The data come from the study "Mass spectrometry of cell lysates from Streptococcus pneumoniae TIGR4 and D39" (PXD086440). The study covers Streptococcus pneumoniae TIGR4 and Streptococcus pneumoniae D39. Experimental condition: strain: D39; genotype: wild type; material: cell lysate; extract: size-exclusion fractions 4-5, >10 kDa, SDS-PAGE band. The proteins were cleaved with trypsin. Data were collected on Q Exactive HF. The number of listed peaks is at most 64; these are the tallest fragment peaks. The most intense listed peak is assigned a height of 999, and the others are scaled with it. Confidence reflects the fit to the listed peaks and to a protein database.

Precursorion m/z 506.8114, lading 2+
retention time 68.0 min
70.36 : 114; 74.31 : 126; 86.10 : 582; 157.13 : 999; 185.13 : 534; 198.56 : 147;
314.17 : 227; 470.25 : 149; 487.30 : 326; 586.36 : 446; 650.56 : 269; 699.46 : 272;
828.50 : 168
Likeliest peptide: ALELVQALR
Confidence: 0.99
Modified residues: none | Mass error: +0.6 ppm | Matched intensity: 64% | Source protein: Histidine--tRNA ligase (hisS, Q04I50) | Residues: 344-352 | Taxon: Streptococcus pneumoniae | Precursor neutral mass: 1011.608 Da | Residues whose order the peaks leave open: A1-L2, L4-R9
Peak annotations: 157.13 = a2, 86.10 = immonium L/I, 185.13 = b2, 699.46 = y6, 314.17 = b3, 828.50 = y7